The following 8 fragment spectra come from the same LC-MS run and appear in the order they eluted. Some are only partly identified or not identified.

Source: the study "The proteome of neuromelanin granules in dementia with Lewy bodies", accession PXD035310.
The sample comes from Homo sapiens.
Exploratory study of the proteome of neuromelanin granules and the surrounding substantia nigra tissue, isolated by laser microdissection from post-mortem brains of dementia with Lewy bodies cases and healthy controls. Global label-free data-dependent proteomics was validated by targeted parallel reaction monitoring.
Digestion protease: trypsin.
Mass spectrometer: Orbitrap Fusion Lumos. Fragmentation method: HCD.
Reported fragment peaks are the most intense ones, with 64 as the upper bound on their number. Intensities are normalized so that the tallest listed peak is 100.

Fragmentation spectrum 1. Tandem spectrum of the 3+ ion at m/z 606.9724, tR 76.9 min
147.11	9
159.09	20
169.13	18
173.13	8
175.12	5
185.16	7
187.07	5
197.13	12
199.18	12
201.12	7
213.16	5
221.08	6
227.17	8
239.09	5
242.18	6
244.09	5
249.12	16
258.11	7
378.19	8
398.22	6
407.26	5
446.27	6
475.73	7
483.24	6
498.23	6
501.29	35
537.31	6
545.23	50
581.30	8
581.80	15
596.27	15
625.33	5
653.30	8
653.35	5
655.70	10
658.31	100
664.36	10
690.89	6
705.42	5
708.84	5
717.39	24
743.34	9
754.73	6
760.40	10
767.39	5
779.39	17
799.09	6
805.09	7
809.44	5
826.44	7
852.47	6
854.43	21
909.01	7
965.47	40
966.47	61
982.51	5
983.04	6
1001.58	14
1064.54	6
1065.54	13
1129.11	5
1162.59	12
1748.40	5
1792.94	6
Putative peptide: [+57.0215]-RTDDIPVWDQEFLK (confidence 60%)
Annotated peaks:
147.11	9	y1
159.09	20	imm(W)
169.13	18	n/a
173.13	8	n/a
175.12	5	n/a
185.16	7	n/a
187.07	5	n/a
197.13	12	n/a
199.18	12	n/a
201.12	7	n/a
213.16	5	n/a
221.08	6	n/a
227.17	8	n/a
239.09	5	n/a
242.18	6	y2-H2O
244.09	5	n/a
249.12	16	n/a
258.11	7	n/a
378.19	8	b6++
398.22	6	n/a
407.26	5	y3
446.27	6	n/a
475.73	7	n/a
483.24	6	y7++
498.23	6	internal-PVWD
501.29	35	n/a
537.31	6	n/a
545.23	50	b4
581.30	8	y9++
581.80	15	n/a
596.27	15	n/a
625.33	5	n/a
653.30	8	n/a
653.35	5	n/a
655.70	10	n/a
658.31	100	b5
664.36	10	y5
690.89	6	n/a
705.42	5	n/a
708.84	5	n/a
717.39	24	n/a
743.34	9	n/a
754.73	6	n/a
760.40	10	n/a
767.39	5	n/a
779.39	17	y6
799.09	6	n/a
805.09	7	n/a
809.44	5	n/a
826.44	7	a7
852.47	6	n/a
854.43	21	b7
909.01	7	n/a
965.47	40	y7
966.47	61	n/a
982.51	5	n/a
983.04	6	n/a
1001.58	14	n/a
1064.54	6	y8
1065.54	13	n/a
1129.11	5	n/a
1162.59	12	n/a
1748.40	5	n/a
1792.94	6	n/a

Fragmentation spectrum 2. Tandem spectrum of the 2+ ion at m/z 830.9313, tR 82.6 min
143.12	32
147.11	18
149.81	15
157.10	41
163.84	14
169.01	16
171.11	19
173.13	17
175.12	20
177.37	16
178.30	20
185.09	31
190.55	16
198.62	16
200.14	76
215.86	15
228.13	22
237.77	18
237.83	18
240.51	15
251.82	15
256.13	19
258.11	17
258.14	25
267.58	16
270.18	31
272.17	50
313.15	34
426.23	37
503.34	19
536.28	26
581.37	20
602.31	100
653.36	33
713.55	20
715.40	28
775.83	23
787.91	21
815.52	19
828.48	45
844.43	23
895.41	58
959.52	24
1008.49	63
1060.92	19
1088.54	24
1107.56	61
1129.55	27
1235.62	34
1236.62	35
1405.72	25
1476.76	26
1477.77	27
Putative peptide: SPAGLQVLNDYLAD[+57.0215]K (confidence 40%); or SPAGLQVLND[+57.0215]YLADK (confidence 30%)
These differ only in where the modification sits.
Annotated peaks, assuming the first:
143.12	32	n/a
147.11	18	y1
149.81	15	n/a
157.10	41	a2
163.84	14	n/a
169.01	16	n/a
171.11	19	n/a
173.13	17	n/a
175.12	20	n/a
177.37	16	n/a
178.30	20	n/a
185.09	31	b2
190.55	16	n/a
198.62	16	n/a
200.14	76	n/a
215.86	15	n/a
228.13	22	a3
237.77	18	n/a
237.83	18	n/a
240.51	15	n/a
251.82	15	n/a
256.13	19	b3
258.11	17	n/a
258.14	25	n/a
267.58	16	n/a
270.18	31	n/a
272.17	50	n/a
313.15	34	b4
426.23	37	b5
503.34	19	n/a
536.28	26	b6-H2O
581.37	20	n/a
602.31	100	n/a
653.36	33	b7
713.55	20	n/a
715.40	28	n/a
775.83	23	n/a
787.91	21	n/a
815.52	19	n/a
828.48	45	n/a
844.43	23	n/a
895.41	58	y7
959.52	24	n/a
1008.49	63	y8
1060.92	19	n/a
1088.54	24	n/a
1107.56	61	y9
1129.55	27	n/a
1235.62	34	y10
1236.62	35	y10 13C
1405.72	25	y12
1476.76	26	y13
1477.77	27	y13 13C

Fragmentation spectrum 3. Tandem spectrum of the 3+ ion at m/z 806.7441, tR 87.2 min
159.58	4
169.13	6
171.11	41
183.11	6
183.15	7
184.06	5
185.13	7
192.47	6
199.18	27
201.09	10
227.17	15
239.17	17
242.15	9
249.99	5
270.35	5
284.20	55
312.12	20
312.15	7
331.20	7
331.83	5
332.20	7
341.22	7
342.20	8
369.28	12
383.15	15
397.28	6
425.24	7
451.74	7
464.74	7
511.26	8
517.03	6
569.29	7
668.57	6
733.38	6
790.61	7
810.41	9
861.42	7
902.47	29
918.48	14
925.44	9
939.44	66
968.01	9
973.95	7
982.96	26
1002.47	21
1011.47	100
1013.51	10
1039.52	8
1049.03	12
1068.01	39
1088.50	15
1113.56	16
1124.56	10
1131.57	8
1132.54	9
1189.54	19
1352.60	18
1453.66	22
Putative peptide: VALIGSPVDLTYTYDH[+57.0215]LGDSPK (confidence 55%); or VALIGSPVDLTYTYDHLGD[+57.0215]SPK (confidence 15%)
These differ only in where the modification sits.
Annotated peaks, assuming the first:
159.58	4	n/a
169.13	6	n/a
171.11	41	b2
183.11	6	n/a
183.15	7	n/a
184.06	5	n/a
185.13	7	internal-AL
192.47	6	n/a
199.18	27	internal-LI-CO
201.09	10	n/a
227.17	15	internal-LI
239.17	17	n/a
242.15	9	n/a
249.99	5	n/a
270.35	5	n/a
284.20	55	b3
312.12	20	n/a
312.15	7	internal-PVD
331.20	7	y3
331.83	5	n/a
332.20	7	n/a
341.22	7	n/a
342.20	8	n/a
369.28	12	a4
383.15	15	n/a
397.28	6	b4
425.24	7	internal-PVDL
451.74	7	n/a
464.74	7	n/a
511.26	8	n/a
517.03	6	n/a
569.29	7	n/a
668.57	6	n/a
733.38	6	n/a
790.61	7	n/a
810.41	9	y7
861.42	7	n/a
902.47	29	n/a
918.48	14	n/a
925.44	9	n/a
939.44	66	y16++
968.01	9	n/a
973.95	7	y17-H2O++
982.96	26	y17++
1002.47	21	y18-H2O++
1011.47	100	y18++
1013.51	10	n/a
1039.52	8	n/a
1049.03	12	n/a
1068.01	39	y19++
1088.50	15	y9
1113.56	16	n/a
1124.56	10	y20++
1131.57	8	n/a
1132.54	9	n/a
1189.54	19	y10
1352.60	18	y11
1453.66	22	y12

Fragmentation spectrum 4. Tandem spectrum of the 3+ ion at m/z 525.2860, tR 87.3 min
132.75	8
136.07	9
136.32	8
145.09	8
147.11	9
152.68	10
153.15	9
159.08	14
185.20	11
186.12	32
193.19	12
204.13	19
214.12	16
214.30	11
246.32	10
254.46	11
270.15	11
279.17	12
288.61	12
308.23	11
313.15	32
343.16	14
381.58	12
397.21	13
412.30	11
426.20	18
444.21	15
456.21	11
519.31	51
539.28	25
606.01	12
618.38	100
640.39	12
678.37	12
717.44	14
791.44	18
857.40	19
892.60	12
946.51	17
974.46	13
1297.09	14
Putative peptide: [+57.0215]-GVETIANDVVSLATK (confidence 75%)
Annotated peaks:
132.75	8	n/a
136.07	9	n/a
136.32	8	n/a
145.09	8	n/a
147.11	9	y1
152.68	10	n/a
153.15	9	n/a
159.08	14	n/a
185.20	11	n/a
186.12	32	a2
193.19	12	n/a
204.13	19	n/a
214.12	16	b2
214.30	11	n/a
246.32	10	n/a
254.46	11	n/a
270.15	11	n/a
279.17	12	n/a
288.61	12	n/a
308.23	11	n/a
313.15	32	n/a
343.16	14	b3
381.58	12	n/a
397.21	13	n/a
412.30	11	n/a
426.20	18	b4-H2O
444.21	15	b4
456.21	11	n/a
519.31	51	y5
539.28	25	b5-H2O
606.01	12	n/a
618.38	100	y6
640.39	12	n/a
678.37	12	n/a
717.44	14	y7
791.44	18	n/a
857.40	19	b8
892.60	12	n/a
946.51	17	y9
974.46	13	n/a
1297.09	14	n/a

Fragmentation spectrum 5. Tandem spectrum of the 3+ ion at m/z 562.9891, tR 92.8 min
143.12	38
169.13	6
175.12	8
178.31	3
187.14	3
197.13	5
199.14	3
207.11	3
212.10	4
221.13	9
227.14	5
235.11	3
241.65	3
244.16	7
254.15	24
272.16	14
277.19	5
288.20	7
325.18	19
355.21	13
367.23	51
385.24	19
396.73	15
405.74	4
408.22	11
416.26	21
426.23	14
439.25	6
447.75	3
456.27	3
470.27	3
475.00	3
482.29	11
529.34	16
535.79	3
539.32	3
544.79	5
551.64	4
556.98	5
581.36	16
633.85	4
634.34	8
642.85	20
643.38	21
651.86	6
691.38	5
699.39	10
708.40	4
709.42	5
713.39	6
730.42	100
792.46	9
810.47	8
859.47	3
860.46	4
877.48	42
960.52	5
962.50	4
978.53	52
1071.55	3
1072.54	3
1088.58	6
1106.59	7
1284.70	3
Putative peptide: [+57.0215]-ITIPVQTFSNLQIR (confidence 70%)
Annotated peaks:
143.12	38	a1
169.13	6	internal-PV-CO
175.12	8	y1
178.31	3	n/a
187.14	3	n/a
197.13	5	internal-PV
199.14	3	n/a
207.11	3	internal-FS-CO
212.10	4	n/a
221.13	9	n/a
227.14	5	n/a
235.11	3	internal-FS
241.65	3	n/a
244.16	7	a2
254.15	24	b2-H2O
272.16	14	b2
277.19	5	n/a
288.20	7	y2
325.18	19	internal-PVQ
355.21	13	n/a
367.23	51	b3-H2O
385.24	19	b3
396.73	15	n/a
405.74	4	n/a
408.22	11	n/a
416.26	21	y3
426.23	14	internal-PVQT
439.25	6	y7++
447.75	3	n/a
456.27	3	n/a
470.27	3	n/a
475.00	3	n/a
482.29	11	b4
529.34	16	y4
535.79	3	n/a
539.32	3	n/a
544.79	5	y9-H2O++
551.64	4	n/a
556.98	5	prec-H2O+++
581.36	16	b5
633.85	4	n/a
634.34	8	n/a
642.85	20	y11-H2O++
643.38	21	y5
651.86	6	y11++
691.38	5	n/a
699.39	10	y12-H2O++
708.40	4	y12++
709.42	5	b6
713.39	6	y6-NH3
730.42	100	y6
792.46	9	b7-H2O
810.47	8	b7
859.47	3	y7-H2O
860.46	4	y7-NH3
877.48	42	y7
960.52	5	y8-H2O
962.50	4	n/a
978.53	52	y8
1071.55	3	n/a
1072.54	3	n/a
1088.58	6	y9-H2O
1106.59	7	y9
1284.70	3	y11-H2O

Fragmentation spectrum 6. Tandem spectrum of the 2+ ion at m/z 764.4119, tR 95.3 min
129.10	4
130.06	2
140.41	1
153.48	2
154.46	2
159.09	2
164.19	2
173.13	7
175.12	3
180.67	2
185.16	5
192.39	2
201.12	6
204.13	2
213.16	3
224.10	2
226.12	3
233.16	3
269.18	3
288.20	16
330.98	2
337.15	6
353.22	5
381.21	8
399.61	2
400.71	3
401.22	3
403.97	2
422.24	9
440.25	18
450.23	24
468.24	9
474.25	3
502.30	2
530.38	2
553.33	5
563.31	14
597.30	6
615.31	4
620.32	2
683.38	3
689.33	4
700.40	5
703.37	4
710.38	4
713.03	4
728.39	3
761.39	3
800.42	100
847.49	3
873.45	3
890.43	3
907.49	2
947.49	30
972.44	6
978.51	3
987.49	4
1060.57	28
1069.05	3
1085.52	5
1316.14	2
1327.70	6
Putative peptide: SIN[-17.0265]GILFPGGSVDLR (confidence 75%)
Annotated peaks:
129.10	4	n/a
130.06	2	n/a
140.41	1	n/a
153.48	2	n/a
154.46	2	n/a
159.09	2	n/a
164.19	2	n/a
173.13	7	a2
175.12	3	y1
180.67	2	n/a
185.16	5	n/a
192.39	2	n/a
201.12	6	b2
204.13	2	n/a
213.16	3	n/a
224.10	2	n/a
226.12	3	n/a
233.16	3	n/a
269.18	3	n/a
288.20	16	y2
330.98	2	n/a
337.15	6	b4-H2O
353.22	5	n/a
381.21	8	internal-IN[-17.0265]GI
399.61	2	n/a
400.71	3	y8++
401.22	3	n/a
403.97	2	n/a
422.24	9	n/a
440.25	18	a5
450.23	24	b5-H2O
468.24	9	b5
474.25	3	y9++
502.30	2	y4
530.38	2	n/a
553.33	5	n/a
563.31	14	b6-H2O
597.30	6	n/a
615.31	4	n/a
620.32	2	n/a
683.38	3	n/a
689.33	4	n/a
700.40	5	a7
703.37	4	y7
710.38	4	b7-H2O
713.03	4	n/a
728.39	3	b7
761.39	3	n/a
800.42	100	y8
847.49	3	n/a
873.45	3	n/a
890.43	3	n/a
907.49	2	n/a
947.49	30	y9
972.44	6	n/a
978.51	3	n/a
987.49	4	n/a
1060.57	28	y10
1069.05	3	n/a
1085.52	5	n/a
1316.14	2	n/a
1327.70	6	y13

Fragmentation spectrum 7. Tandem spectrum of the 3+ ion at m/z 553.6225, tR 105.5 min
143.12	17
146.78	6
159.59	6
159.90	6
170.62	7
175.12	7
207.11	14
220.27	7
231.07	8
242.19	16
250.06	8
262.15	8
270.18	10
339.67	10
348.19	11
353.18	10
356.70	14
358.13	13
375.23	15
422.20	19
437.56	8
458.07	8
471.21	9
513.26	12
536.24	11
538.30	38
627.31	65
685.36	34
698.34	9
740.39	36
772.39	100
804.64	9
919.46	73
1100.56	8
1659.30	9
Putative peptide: [+57.0215]-LVDQNIFSFYLSR (confidence 75%)
Annotated peaks:
143.12	17	a1
146.78	6	n/a
159.59	6	n/a
159.90	6	n/a
170.62	7	n/a
175.12	7	y1
207.11	14	n/a
220.27	7	n/a
231.07	8	n/a
242.19	16	a2
250.06	8	n/a
262.15	8	y2
270.18	10	b2
339.67	10	n/a
348.19	11	internal-IFS
353.18	10	n/a
356.70	14	n/a
358.13	13	internal-DQN
375.23	15	y3
422.20	19	n/a
437.56	8	n/a
458.07	8	n/a
471.21	9	internal-DQNI
513.26	12	b4
536.24	11	n/a
538.30	38	y4
627.31	65	b5
685.36	34	y5
698.34	9	n/a
740.39	36	b6
772.39	100	y6
804.64	9	n/a
919.46	73	y7
1100.56	8	n/a
1659.30	9	n/a

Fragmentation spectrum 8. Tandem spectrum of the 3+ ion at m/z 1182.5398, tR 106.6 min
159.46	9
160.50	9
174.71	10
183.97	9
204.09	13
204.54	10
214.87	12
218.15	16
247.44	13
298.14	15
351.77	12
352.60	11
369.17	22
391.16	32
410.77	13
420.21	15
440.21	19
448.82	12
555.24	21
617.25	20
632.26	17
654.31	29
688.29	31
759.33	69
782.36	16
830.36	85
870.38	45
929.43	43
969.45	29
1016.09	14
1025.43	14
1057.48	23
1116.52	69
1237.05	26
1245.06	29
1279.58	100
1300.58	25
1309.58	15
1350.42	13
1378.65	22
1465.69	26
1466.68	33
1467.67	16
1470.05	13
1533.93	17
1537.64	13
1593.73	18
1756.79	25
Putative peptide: [+57.0215]-AFDPEAAAVQPYQDQTYQSVYFVSESFSDAK (confidence 70%)
Annotated peaks:
159.46	9	n/a
160.50	9	n/a
174.71	10	n/a
183.97	9	n/a
204.09	13	n/a
204.54	10	n/a
214.87	12	n/a
218.15	16	y2
247.44	13	n/a
298.14	15	internal-PEA
351.77	12	n/a
352.60	11	n/a
369.17	22	internal-PEAA
391.16	32	b3
410.77	13	n/a
420.21	15	y4
440.21	19	internal-PEAAA
448.82	12	n/a
555.24	21	n/a
617.25	20	b5
632.26	17	internal-PYQDQ
654.31	29	y6
688.29	31	b6
759.33	69	b7
782.36	16	n/a
830.36	85	b8
870.38	45	y8
929.43	43	b9
969.45	29	y9
1016.09	14	n/a
1025.43	14	n/a
1057.48	23	b10
1116.52	69	y10
1237.05	26	n/a
1245.06	29	y21++
1279.58	100	y11
1300.58	25	b12-NH3
1309.58	15	n/a
1350.42	13	n/a
1378.65	22	y12
1465.69	26	y13
1466.68	33	n/a
1467.67	16	n/a
1470.05	13	n/a
1533.93	17	n/a
1537.64	13	n/a
1593.73	18	y14
1756.79	25	y15